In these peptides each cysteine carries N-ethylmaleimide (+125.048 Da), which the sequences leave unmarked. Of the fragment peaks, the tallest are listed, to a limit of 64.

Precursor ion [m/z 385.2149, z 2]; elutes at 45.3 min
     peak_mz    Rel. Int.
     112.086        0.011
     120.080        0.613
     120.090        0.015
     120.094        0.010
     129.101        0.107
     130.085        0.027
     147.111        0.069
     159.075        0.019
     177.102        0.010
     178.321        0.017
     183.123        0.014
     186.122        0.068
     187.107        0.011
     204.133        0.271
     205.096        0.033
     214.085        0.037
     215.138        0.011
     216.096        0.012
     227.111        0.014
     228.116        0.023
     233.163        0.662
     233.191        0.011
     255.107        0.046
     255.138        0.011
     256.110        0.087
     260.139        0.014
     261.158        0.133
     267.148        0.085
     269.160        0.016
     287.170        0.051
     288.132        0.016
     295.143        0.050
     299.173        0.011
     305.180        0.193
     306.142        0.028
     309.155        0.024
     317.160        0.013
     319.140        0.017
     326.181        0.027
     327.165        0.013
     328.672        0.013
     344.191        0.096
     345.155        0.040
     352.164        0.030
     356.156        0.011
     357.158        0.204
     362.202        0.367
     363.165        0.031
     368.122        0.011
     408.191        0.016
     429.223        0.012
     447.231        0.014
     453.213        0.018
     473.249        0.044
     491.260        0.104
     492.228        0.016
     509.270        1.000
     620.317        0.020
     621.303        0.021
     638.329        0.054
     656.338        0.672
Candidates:
#1 IFFGTGK | 99%
Modified residues: none
Molecular formula: C38H56N8O9
Error: -2.3 ppm
Explained intensity: 85%
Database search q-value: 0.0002
Measured neutral mass: 768.415 Da
Peak labels: 120.080 [F immonium], 129.101 [y1-H2O], 130.085 [y1-NH3], 147.111 [y1], 159.075 [int(GT)], 177.102 [int(FG-CO)], 186.122 [y2-H2O], 187.107 [y2-NH3], 204.133 [y2], 205.096 [int(FG)], 216.096 [int(GTG)], 233.163 [a2], 255.138 [y5 2+], 261.158 [b2], 267.148 [int(FF-CO)], 287.170 [y3-H2O], 288.132 [int(FGT-H2O)], 295.143 [int(FF)], 305.180 [y3], 306.142 [int(FGT)], 328.672 [y6 2+], 344.191 [y4-H2O], 352.164 [int(FFG)], 362.202 [y4], 363.165 [int(FGTG)], 453.213 [int(FFGT)], 491.260 [y5-H2O], 509.270 [y5], 638.329 [y6-H2O], 656.338 [y6]

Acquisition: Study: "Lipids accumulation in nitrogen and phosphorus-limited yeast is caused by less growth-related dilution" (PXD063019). The study's record names Yarrowia lipolytica and Rhodotorula toruloides. Conditions of this sample: strain: IFO0880; material: cells; method: label-free data-dependent acquisition, Orbitrap Fusion Lumos. Protease for the digest: trypsin. The fragmentation method was HCD.